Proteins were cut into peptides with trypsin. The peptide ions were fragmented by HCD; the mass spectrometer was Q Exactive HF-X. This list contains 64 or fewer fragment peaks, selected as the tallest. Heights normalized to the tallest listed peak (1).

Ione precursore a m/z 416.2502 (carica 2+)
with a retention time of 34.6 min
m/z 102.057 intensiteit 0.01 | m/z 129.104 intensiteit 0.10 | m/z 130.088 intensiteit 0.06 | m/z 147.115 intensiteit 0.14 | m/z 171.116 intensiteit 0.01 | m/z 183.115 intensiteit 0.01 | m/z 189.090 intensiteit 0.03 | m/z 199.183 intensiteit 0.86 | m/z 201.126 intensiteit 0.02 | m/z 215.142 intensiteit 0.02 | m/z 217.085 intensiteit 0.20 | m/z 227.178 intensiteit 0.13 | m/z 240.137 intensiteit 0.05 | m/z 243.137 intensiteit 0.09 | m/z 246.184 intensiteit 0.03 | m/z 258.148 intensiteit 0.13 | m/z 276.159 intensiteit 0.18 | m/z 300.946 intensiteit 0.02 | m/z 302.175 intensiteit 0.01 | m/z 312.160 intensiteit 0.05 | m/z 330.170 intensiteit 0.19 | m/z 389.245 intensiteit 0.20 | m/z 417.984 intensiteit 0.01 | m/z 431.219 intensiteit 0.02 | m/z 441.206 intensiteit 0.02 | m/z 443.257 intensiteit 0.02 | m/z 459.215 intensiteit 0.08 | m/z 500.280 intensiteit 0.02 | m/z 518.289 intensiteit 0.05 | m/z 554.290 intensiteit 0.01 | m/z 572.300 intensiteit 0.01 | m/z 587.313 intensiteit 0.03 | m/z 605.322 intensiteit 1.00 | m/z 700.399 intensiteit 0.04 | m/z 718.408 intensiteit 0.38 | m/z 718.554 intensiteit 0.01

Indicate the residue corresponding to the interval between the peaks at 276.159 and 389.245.
Gap 113.086: leucine or isoleucine (L/I), residue mass 113.084.

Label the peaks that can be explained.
{"147.115": "y1", "276.159": "y2", "389.245": "y3", "518.289": "y4", "605.322": "y5", "718.408": "y6", "227.178": "b2", "443.257": "b4", "129.104": "y1-H2O", "130.088": "y1-NH3", "258.148": "y2-H2O", "500.280": "y4-H2O", "587.313": "y5-H2O", "700.399": "y6-H2O", "199.183": "a2", "183.115": "internal IS-H2O", "189.090": "internal SE-CO", "201.126": "internal IS", "215.142": "internal EL-CO", "217.085": "internal SE", "243.137": "internal EL", "312.160": "internal ISE-H2O", "330.170": "internal ISE", "459.215": "internal SELE", "102.057": "E immonium"}

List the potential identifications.
1) IISELEK, probability 0.98

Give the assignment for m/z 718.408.
m/z 718.408 is identified as y6, representing the last 6 residues (ISELEK), charge 1+.

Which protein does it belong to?
Serine protease (CKN69_02795, A0A2R8A4C0, Carnobacterium divergens), residues 361 to 367 (not unique: other genes encoding it, 2).